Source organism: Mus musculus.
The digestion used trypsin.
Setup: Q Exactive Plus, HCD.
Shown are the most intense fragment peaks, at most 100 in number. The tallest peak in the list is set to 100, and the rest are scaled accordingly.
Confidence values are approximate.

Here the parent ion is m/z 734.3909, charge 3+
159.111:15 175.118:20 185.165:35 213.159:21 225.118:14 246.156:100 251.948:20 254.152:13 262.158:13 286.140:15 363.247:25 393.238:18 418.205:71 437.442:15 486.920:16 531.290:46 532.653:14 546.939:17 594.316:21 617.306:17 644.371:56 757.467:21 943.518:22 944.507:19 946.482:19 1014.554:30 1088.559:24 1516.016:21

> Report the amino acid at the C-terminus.
It is arginine (R).

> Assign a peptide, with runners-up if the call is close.
#1 VLSTSTDLEAAVADALLLGDAR (confident)

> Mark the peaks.
175.118	y1
246.156	y2
418.205	y4
531.290	y5
644.371	y6
757.467	y7
943.518	y9
1014.554	y10
213.159	b2
946.482	b9
1088.559	b11
185.165	a2
286.140	VAD internal

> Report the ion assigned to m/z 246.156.
m/z 246.156 is labelled y2, which refers to the last 2 residues (AR), charge 1+.

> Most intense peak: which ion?
The annotation at m/z 246.156 is y2, which stands for the last 2 residues (AR), charge 1+.